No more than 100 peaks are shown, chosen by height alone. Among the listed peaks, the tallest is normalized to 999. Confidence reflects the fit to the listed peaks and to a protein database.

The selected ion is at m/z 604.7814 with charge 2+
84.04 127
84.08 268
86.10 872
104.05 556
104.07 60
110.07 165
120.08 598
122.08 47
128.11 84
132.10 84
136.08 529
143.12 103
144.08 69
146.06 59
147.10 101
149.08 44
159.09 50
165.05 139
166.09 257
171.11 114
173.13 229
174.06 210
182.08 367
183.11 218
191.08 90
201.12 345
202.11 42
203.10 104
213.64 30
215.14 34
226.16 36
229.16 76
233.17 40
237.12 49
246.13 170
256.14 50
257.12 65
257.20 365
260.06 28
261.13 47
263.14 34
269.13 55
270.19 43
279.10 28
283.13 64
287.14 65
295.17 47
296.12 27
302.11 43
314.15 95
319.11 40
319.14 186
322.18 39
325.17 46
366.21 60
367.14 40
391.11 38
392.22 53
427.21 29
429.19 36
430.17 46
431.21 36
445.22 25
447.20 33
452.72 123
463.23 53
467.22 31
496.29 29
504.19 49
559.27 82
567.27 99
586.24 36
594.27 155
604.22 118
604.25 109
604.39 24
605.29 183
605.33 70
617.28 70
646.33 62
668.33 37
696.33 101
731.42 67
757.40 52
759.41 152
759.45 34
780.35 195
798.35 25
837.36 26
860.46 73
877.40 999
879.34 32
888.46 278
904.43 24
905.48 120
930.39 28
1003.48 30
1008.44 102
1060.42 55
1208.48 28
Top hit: VTMPWFQHY (99%)
Error: -0.2 ppm | Taxon: Homo sapiens | Measured neutral mass: 1207.548 Da | Residues the ladder does not order: V1-T2
Peak identities: 182.08 -> y1+, 319.14 -> y2+, 447.20 -> y3+, 594.27 -> y4+, 780.35 -> y5+, 877.40 -> y6+, 1008.44 -> y7+, 201.12 -> b2+, 429.19 -> y3-H2O+, 430.17 -> y3-NH3+, 183.11 -> b2-H2O+, 314.15 -> b3-H2O+, 173.13 -> a2+, 431.21 -> internal PWF, 559.27 -> internal PWFQ, 696.33 -> internal PWFQH, 84.04 -> Imm-Q-NH3, 104.05 -> Imm-M, 110.07 -> Imm-H, 120.08 -> Imm-F, 136.08 -> Imm-Y, 159.09 -> Imm-W

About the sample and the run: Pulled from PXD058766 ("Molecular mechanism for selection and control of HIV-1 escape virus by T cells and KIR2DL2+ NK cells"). The study covers Homo sapiens and Human immunodeficiency virus 1. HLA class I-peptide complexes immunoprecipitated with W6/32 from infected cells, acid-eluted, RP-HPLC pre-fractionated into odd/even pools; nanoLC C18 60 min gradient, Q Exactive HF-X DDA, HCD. The sample: strain: CD4.221-C*12:02; material: B lymphoblastoid cells; treatment: HIV-1 NL4-3 PolV472A infection; genotype: virus Pol V472A mutant; time: 3 days post infection; extract: HLA class I peptides (W6/32 immunoprecipitation); fraction: even fraction pool. Enzyme: none (no digestion step).